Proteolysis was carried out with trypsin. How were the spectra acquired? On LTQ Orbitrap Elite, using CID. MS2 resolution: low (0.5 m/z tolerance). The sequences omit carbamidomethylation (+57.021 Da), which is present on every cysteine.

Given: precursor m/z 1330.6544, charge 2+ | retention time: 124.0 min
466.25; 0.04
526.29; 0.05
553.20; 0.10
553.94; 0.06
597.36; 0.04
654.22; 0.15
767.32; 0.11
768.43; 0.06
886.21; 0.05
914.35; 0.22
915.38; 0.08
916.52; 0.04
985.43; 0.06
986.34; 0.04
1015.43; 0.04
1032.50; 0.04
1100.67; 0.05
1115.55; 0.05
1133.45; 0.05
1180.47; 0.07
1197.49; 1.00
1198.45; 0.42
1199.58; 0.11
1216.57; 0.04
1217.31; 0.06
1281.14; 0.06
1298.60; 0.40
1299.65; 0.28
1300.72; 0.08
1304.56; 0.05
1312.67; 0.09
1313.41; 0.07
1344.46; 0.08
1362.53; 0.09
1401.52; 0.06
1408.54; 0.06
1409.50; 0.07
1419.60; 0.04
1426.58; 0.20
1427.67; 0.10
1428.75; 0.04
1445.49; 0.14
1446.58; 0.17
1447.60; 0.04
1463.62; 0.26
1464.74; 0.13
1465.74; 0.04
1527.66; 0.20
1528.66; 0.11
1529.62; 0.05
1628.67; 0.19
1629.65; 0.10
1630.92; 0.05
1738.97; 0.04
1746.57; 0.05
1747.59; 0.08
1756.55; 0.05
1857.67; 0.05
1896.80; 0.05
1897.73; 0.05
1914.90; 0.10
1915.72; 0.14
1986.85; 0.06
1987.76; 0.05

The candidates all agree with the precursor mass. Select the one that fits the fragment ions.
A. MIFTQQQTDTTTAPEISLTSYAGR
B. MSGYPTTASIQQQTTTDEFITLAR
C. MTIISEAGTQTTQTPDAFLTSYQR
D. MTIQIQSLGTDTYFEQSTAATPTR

C
In terms of matched b and y ions, the counts are 4 for A, 0 for B, 20 for C and 1 for D.

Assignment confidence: 99%
Fragment assignments: [(466.25, "y3"), (553.20, "y4"), (654.22, "y5"), (767.32, "y6"), (768.43, "y6 M+1"), (886.21, "b9-H2O"), (914.35, "y7"), (915.38, "y7 M+1"), (985.43, "y8"), (986.34, "y8 M+1"), (1015.43, "b10-NH3"), (1032.50, "b10"), (1115.55, "b11-H2O"), (1133.45, "b11"), (1180.47, "y10-NH3"), (1197.49, "y10"), (1198.45, "y10 M+1"), (1216.57, "b12-H2O"), (1298.60, "y11"), (1299.65, "y11 M+1"), (1344.46, "b13-H2O"), (1362.53, "b13"), (1408.54, "y12-H2O"), (1409.50, "y12-NH3"), (1426.58, "y12"), (1427.67, "y12 M+1"), (1445.49, "b14-H2O"), (1446.58, "b14-NH3"), (1447.60, "b14-NH3 M+1"), (1463.62, "b14"), (1464.74, "b14 M+1"), (1527.66, "y13"), (1528.66, "y13 M+1"), (1628.67, "y14"), (1629.65, "y14 M+1"), (1857.67, "y16"), (1896.80, "y17-H2O"), (1914.90, "y17"), (1915.72, "y17 M+1")]